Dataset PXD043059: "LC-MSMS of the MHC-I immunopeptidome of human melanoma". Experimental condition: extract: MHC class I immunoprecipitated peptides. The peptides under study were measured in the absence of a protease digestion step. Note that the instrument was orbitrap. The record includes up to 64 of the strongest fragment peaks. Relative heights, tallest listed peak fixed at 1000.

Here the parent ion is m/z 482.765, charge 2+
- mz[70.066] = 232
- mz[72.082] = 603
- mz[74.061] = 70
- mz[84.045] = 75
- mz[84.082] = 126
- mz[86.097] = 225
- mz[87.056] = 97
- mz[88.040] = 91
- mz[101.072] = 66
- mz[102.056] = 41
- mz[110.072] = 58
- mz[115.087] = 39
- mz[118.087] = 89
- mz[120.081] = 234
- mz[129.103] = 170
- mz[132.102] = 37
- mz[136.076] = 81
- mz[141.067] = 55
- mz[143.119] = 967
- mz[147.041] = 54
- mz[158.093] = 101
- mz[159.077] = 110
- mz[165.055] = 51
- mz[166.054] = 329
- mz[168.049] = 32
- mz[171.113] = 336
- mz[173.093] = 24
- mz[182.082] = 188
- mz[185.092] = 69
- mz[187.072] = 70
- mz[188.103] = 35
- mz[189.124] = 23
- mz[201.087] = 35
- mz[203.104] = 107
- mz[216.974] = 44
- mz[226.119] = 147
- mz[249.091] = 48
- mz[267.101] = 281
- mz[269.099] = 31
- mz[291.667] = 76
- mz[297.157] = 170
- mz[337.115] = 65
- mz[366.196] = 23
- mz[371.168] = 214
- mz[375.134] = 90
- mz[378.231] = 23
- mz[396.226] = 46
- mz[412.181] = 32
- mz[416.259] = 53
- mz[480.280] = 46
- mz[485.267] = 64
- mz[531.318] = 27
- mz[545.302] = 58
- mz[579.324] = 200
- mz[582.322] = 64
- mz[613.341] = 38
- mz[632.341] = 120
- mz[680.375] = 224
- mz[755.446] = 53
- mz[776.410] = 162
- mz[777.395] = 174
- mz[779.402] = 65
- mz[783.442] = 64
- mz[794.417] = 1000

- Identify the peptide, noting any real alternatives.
  AVNTARGLY, probability 0.99

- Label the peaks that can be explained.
  y1 182.082; y5 579.324; y6 680.375; y7 794.417; b2 171.113; b6 613.341; b8 783.442; y7-H2O 776.410; y7-NH3 777.395; a2 143.119; TA internal 173.093; Imm-V 72.082; Imm-T 74.061; Imm-L/I 86.097; Imm-N 87.056; Imm-Y 136.076

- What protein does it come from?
  Syntaxin-10 (STX10, O60499), residues 17 to 25.

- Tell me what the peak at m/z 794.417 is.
  The ion y7 gives the peak at m/z 794.417; it corresponds to the last 7 residues (NTARGLY), charge 1+.

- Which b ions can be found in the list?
  b2, b6 and b8.